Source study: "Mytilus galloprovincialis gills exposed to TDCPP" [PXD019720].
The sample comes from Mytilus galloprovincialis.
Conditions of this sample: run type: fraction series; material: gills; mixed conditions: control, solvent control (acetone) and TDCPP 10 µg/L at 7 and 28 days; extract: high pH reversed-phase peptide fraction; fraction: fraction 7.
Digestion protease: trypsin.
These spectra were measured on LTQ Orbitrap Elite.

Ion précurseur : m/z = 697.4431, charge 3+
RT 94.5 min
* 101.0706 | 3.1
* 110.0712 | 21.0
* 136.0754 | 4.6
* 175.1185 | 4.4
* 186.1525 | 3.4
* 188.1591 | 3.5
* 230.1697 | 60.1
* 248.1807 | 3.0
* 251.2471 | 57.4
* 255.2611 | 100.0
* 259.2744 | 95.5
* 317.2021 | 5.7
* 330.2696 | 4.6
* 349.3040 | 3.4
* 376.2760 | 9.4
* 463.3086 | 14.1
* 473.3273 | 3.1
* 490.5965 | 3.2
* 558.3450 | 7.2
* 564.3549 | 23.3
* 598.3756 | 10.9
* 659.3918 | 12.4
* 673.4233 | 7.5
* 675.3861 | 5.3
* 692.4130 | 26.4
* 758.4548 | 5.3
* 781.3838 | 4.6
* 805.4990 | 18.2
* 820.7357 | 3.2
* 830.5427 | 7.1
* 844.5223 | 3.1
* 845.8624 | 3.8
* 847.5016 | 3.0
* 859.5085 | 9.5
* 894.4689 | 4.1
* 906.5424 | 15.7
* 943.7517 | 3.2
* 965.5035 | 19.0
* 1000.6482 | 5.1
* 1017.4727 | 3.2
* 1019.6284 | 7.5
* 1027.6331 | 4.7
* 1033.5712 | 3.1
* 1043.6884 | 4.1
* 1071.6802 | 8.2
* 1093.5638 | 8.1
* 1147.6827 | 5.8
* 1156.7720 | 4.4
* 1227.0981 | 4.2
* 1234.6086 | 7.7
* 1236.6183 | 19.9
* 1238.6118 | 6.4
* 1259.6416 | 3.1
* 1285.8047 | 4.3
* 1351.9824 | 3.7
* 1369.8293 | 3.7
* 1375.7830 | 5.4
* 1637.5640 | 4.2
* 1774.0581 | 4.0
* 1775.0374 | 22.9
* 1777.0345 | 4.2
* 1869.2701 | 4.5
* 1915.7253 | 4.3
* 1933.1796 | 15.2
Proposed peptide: (tmt)-KK(tmt)DLGALTLQTSK(tmt)
Reliability: 50%
Not ruled out: K(tmt)K(tmt)DLGALTLQTSK(tmt) (50%)
Protein match: Profilin (MGAL_10B041021, A0A8B6FT25); Taxon: Mytilus galloprovincialis
Fragment ions under the best match: {"imm. Q": 101.0706, "intact tag": 230.1697, "a1": 330.2696, "y1": 376.2760, "y2": 463.3086, "y3": 564.3549, "y4-17": 675.3861, "y4": 692.4130, "y5": 805.4990, "b3": 830.5427, "y6": 906.5424, "b5": 1000.6482, "y7": 1019.6284, "a6": 1043.6884, "b6": 1071.6802, "y9": 1147.6827, "b8": 1285.8047, "y11": 1375.7830}